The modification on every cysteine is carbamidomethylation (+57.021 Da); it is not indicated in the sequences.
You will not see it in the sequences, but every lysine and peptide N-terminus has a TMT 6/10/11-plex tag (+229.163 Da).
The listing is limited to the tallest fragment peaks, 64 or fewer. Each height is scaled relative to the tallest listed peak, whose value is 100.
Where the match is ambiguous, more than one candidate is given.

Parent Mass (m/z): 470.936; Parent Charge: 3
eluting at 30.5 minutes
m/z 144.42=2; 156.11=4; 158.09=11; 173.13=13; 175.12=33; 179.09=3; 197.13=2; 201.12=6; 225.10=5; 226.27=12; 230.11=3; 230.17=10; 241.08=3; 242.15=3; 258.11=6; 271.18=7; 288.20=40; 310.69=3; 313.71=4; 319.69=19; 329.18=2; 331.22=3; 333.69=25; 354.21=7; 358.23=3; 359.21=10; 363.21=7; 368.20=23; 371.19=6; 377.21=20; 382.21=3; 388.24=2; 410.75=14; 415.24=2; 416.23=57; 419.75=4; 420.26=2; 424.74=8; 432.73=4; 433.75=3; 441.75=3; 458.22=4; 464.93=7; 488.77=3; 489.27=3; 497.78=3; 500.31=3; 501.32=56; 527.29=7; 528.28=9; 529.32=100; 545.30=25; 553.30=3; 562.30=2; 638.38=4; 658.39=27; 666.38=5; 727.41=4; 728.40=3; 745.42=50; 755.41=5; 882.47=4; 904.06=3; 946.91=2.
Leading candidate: EGLHSLQEIR, probability 0.99
Modified residues: only the fixed ones | Formula: C58[13C]4H104N17[15N]O19 | Monoisotopic mass: 1409.7830 Da | Explained intensity: 85% | Bond coverage: 9 of 9 | From protein: MHC class I polypeptide-related sequence A (MICA, Q29983) | Location: 108-117 | Species: Homo sapiens | Observed mass: 1409.786 Da
Peak annotations:
ion	m/z
y(1)-NH3	158.09
SL-CO internal	173.13
y(1)	175.12
SL internal	201.12
HS internal	225.10
QE-CO internal	230.11
intact tag	230.17
LQ internal	242.15
QE internal	258.11
y(2)-NH3	271.18
y(2)	288.20
SLQ internal	329.18
a(1)	331.22
b(4)^2+	333.69
b(1)	359.21
b(5)-H2O^2+	368.20
LQE internal	371.19
b(5)^2+	377.21
a(2)	388.24
b(2)	416.23
b(6)-H2O^2+	424.74
y(7)-H2O^2+	432.73
b(6)^2+	433.75
SLQE internal	458.22
parent-H2O^3+	464.93
b(7)-H2O^2+	488.77
b(7)-H2O^2+ isotope	489.27
b(7)^2+	497.78
a(3)	501.32
y(4)-H2O	527.29
y(4)-NH3	528.28
b(3)	529.32
y(4)	545.30
b(8)-H2O^2+	553.30
b(8)^2+	562.30
a(4)	638.38
y(5)	658.39
b(4)	666.38
y(6)-H2O	727.41
y(6)-NH3	728.40
y(6)	745.42

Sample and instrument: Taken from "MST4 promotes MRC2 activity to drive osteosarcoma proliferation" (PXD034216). Source species: Homo sapiens. Conditions of this sample: strain: SaOS-2; material: osteosarcoma cells; tmt mix: MST4 overexpression and empty vector control, three replicates each. The peptides result from digestion with trypsin. MS instrument: Orbitrap Fusion | fragmentation: HCD.